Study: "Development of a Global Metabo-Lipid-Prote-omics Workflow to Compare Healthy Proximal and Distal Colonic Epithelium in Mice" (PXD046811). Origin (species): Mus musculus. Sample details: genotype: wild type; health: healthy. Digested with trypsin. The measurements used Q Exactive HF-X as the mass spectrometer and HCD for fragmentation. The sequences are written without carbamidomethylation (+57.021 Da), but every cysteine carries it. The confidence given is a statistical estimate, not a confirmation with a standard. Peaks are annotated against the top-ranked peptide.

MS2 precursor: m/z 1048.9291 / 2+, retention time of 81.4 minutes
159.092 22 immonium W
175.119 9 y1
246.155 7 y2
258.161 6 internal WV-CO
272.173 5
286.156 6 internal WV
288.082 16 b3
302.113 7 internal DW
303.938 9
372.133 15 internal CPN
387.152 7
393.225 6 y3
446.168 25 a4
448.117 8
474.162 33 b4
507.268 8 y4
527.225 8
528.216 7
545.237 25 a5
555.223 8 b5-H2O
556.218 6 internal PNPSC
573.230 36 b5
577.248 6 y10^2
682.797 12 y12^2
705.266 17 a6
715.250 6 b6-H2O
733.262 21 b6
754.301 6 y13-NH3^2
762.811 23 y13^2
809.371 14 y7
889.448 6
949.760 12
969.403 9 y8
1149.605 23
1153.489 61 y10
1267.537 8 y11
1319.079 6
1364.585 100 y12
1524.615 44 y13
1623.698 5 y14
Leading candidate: N[Deamidated]GDWVCPNPSCGNMNFAR (near certain)
Modifications: deamidation on N1 | Elemental formula: C86H125N27O29S3 | Calculated mass: 2095.8299 Da | Error: +6.6 ppm | From protein: TAF15 RNA polymerase II, TATA box binding protein (TBP)-associated factor (Taf15, Q8BQ46)